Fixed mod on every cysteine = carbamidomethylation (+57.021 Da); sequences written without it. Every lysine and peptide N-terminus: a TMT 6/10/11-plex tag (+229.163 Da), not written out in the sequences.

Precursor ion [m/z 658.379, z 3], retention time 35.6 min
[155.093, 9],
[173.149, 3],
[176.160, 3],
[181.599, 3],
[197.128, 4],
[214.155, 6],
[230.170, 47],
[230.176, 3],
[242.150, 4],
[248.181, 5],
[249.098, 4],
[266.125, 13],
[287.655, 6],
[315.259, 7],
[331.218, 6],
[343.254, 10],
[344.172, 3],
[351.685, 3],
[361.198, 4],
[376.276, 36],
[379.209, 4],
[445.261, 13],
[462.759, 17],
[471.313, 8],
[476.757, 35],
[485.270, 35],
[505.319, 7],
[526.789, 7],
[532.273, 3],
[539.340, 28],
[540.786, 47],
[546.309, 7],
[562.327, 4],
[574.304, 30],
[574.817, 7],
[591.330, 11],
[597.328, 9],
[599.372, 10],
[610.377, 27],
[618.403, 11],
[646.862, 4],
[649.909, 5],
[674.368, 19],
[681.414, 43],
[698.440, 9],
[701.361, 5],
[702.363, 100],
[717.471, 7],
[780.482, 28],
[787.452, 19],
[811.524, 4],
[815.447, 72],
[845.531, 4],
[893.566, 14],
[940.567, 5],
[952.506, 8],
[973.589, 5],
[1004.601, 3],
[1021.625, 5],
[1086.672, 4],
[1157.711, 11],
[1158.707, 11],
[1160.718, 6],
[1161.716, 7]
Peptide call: TNEQIHQLVAAYK
Confidence: 99%
Formula: C83[13C]8H147N21[15N]2O25
Theoretical neutral mass: 1972.1148 Da
Matched intensity: 70%
Measured neutral mass: 1972.115 Da
Fragment annotation:
- internal QI-CO, 214.155
- tag ion, 230.170
- internal QI, 242.150
- internal HQ, 266.125
- b1, 331.218
- y1, 376.276
- internal QIH, 379.209
- b2, 445.261
- b6++, 476.757
- b7-NH3++, 532.273
- y2, 539.340
- b7++, 540.786
- a3, 546.309
- b3, 574.304
- b8++, 597.328
- y3, 610.377
- b9++, 646.862
- a4, 674.368
- y4, 681.414
- b4, 702.363
- y5, 780.482
- a5, 787.452
- b5, 815.447
- y6, 893.566
- b6, 952.506
- y7-NH3, 1004.601
- y7, 1021.625

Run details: Sample: Rattus norvegicus. Conditions of this sample: material: whole brain. Digestion: trypsin. The peptide ions were fragmented by HCD; the mass spectrometer was Orbitrap Fusion.